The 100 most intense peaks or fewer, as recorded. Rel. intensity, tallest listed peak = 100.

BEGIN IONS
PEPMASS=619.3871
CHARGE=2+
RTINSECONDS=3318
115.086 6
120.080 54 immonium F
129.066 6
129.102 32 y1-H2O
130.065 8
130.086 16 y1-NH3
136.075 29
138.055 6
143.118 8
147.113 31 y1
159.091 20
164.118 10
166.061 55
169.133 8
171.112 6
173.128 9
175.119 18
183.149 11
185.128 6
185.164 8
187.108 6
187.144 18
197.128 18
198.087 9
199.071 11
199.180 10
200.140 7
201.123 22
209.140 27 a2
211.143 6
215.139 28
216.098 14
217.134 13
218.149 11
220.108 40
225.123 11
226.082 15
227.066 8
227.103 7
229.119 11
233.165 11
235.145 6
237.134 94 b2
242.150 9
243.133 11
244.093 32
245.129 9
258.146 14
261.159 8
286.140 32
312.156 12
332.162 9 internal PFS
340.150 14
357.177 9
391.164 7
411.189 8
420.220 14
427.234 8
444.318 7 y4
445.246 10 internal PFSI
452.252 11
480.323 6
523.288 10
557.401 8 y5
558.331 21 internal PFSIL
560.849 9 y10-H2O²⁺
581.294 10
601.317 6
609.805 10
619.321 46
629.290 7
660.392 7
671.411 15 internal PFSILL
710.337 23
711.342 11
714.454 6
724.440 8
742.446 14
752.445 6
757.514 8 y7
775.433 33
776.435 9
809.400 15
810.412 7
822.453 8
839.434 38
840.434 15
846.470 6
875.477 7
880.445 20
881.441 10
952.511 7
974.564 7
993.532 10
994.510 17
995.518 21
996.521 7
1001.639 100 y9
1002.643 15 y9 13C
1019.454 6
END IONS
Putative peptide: VHPFSILLALK
Reliability: near certain, 99%
PTMs: none; Formula: C61H100N14O13; Theoretical neutral mass: 1236.7594 Da; Cleavages seen: 5 of 10; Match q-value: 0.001; Neutral mass: 1236.760 Da; Stretches of unproven order: V1-H2, P3-F4, S5-I6, L8-L10

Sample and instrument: Conditions of this sample: organism: Dichocoenia stokesii; material: coral nubbin (tissue with skeleton). Proteolytic enzyme: trypsin. Spectra from Orbitrap Fusion Lumos.